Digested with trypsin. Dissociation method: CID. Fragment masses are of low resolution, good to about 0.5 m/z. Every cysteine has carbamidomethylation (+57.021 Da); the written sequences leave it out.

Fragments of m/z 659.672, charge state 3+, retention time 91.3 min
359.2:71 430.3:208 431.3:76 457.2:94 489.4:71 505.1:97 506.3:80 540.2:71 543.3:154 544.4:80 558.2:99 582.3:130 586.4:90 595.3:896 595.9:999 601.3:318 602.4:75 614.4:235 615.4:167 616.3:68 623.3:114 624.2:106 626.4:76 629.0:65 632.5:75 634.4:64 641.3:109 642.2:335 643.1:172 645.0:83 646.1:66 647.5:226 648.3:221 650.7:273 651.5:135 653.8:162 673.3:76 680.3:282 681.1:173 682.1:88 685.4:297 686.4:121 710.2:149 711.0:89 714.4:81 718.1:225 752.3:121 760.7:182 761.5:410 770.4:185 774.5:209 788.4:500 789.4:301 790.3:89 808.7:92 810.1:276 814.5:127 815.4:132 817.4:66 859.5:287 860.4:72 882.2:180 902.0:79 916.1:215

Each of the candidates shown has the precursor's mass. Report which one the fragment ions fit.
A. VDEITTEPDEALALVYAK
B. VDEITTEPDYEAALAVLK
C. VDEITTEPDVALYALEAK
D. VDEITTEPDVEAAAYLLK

B; VDEITTEPDYEAALAVLK. Matches (b and y ions) = 9 for A, 15 for B, 9 for C and 9 for D.

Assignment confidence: firm
Fragment assignments: 359.2 -> y3; 430.3 -> y4; 431.3 -> y4+i; 457.2 -> b4; 489.4 -> y9^2; 540.2 -> b5-H2O; 543.3 -> y5; 558.2 -> b5; 582.3 -> b10^2; 595.3 -> y11^2; 614.4 -> y6; 641.3 -> b6-H2O; 653.8 -> p-H2O^3; 673.3 -> b12-H2O^2; 685.4 -> y7; 686.4 -> y7+i; 718.1 -> b13^2; 770.4 -> b7-H2O; 774.5 -> b14^2; 788.4 -> b7; 789.4 -> b7+i; 810.1 -> b15^2; 814.5 -> y8; 817.4 -> y15^2; 859.5 -> b16^2; 882.2 -> y16^2; 916.1 -> b17^2